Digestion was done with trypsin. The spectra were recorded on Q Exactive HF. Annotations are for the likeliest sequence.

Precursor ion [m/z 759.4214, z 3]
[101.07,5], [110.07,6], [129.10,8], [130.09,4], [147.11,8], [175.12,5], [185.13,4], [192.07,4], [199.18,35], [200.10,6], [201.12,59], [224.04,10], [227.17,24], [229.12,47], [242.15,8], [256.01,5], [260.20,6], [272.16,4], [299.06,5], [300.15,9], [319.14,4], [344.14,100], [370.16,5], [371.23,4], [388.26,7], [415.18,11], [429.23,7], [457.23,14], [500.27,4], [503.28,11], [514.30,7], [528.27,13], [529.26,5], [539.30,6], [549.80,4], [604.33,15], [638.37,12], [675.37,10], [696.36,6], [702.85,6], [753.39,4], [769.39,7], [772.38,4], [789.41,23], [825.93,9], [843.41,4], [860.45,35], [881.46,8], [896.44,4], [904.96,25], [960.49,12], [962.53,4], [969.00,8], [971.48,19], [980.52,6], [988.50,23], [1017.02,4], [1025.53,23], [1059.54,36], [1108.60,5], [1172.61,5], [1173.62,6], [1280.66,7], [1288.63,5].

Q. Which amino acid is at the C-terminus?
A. R = arginine.

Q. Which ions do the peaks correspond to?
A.
ion	m/z
y1	175.12
y4	539.30
y5	638.37
y6	753.39
y7	881.46
y8	980.52
y9	1108.60
y11	1280.66
y13²⁺	769.39
y14²⁺	825.93
y16²⁺	904.96
y17²⁺	969.00
y18²⁺	1025.53
b2	227.17
y8-H2O	962.53
y12-NH3²⁺	696.36
y16-NH3²⁺	896.44
y17-NH3²⁺	960.49
y18-NH3²⁺	1017.02
a2	199.18
int(SAL)	272.16
Imm-Q	101.07
Imm-H	110.07

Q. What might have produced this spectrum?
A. {"LILQSALEQGDKVQDVHNIR": 0.90}
Probable co-eluting peptide: DLDLAQANATDQLK [z=2] - y1 147.11, b2 229.12, y2 260.20, b3 344.14, y3 388.26, b4 457.23, y4 503.28, b5 528.27, y5 604.33, y6 675.37, y7 789.41, y8 860.45, y9 988.50, y10 1059.54